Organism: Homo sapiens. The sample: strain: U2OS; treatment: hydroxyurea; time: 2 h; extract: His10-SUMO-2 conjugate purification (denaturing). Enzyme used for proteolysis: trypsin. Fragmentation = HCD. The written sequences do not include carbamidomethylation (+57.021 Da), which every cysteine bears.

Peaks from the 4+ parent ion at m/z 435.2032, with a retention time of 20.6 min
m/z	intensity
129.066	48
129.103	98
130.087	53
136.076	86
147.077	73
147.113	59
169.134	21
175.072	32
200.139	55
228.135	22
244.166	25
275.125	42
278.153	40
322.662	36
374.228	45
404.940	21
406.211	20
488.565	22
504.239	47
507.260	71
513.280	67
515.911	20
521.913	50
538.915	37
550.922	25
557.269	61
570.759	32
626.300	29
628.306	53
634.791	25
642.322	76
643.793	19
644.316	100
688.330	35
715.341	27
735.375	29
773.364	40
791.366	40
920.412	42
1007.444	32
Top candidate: SSTSRPDAYEHTQMK
Probability: 99%
Molecular formula: C71H112N22O27S
Theoretical neutral mass: 1736.7788 Da
Backbone bonds with an ion: 10 of 14
From protein: B-cell receptor-associated protein 29 (BCAP29, Q9UHQ4)
Residues: 82-96
Order taken from the database: T3-S4, R5-D7, A8-Y9
Explained peaks: 129.103 is y1-H2O; 130.087 is y1-NH3; 136.076 is Y immonium; 147.077 is a2; 147.113 is y1; 175.072 is b2; 278.153 is y2; 322.662 is y5²⁺; 406.211 is y3; 504.239 is y8²⁺; 507.260 is y4; 521.913 is y13³⁺; 550.922 is y14³⁺; 626.300 is y5-H2O; 644.316 is y5; 688.330 is y11²⁺; 773.364 is y6; 1007.444 is y8